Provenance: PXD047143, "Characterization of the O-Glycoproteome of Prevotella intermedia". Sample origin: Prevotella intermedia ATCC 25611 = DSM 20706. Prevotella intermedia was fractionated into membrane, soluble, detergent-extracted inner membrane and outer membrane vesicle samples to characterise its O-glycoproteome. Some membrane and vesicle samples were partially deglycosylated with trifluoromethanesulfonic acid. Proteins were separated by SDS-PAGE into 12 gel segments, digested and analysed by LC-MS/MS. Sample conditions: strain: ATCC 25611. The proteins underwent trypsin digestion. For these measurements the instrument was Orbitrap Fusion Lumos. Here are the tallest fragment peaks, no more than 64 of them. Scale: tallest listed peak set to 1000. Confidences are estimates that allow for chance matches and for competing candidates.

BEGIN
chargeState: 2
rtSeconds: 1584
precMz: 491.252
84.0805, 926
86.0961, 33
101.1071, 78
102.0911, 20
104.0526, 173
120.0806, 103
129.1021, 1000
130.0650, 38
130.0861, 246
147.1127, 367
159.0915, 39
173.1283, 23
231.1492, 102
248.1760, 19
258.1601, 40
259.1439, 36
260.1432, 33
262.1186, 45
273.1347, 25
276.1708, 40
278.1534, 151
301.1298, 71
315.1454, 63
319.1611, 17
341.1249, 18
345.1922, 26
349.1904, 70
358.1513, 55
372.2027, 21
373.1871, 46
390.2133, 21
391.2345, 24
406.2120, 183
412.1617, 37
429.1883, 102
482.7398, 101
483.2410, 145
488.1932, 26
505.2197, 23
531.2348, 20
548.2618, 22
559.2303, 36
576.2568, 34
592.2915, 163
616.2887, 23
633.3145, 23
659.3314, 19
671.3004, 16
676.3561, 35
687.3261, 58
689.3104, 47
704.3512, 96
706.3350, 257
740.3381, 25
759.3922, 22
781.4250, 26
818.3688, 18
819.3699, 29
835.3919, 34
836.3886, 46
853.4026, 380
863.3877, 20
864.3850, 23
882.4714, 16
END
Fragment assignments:
84.0805	imm K-NH3
101.1071	a1
104.0526	imm M
120.0806	imm F
129.1021	y1-H2O
130.0861	y1-NH3
147.1127	y1
159.0915	imm W
248.1760	a2
258.1601	b2-H2O
259.1439	b2-NH3
260.1432	y2-H2O
262.1186	int(FN)
273.1347	int(NW-CO)
276.1708	b2
278.1534	y2
301.1298	int(NW)
315.1454	int(WGA)
349.1904	y3
358.1513	int(NWG)
372.2027	b3-H2O
373.1871	b3-NH3
390.2133	b3
406.2120	y4
429.1883	int(NWGA)
482.7398	precursor-NH3++
505.2197	int(FNWG)
592.2915	y5
616.2887	b5-NH3
633.3145	b5
676.3561	a6
687.3261	b6-NH3
689.3104	y6-NH3
704.3512	b6
706.3350	y6
818.3688	b7-NH3
835.3919	b7
853.4026	y7
First choice: KFNWGAMK
Confidence in the match: almost certain, 99%
Mods: none; Formula: C46H68N12O10S; Calculated monoisotopic mass: 980.4902 Da; Bonds covered: 7 of 7; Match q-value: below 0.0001; Measured neutral mass: 980.489 Da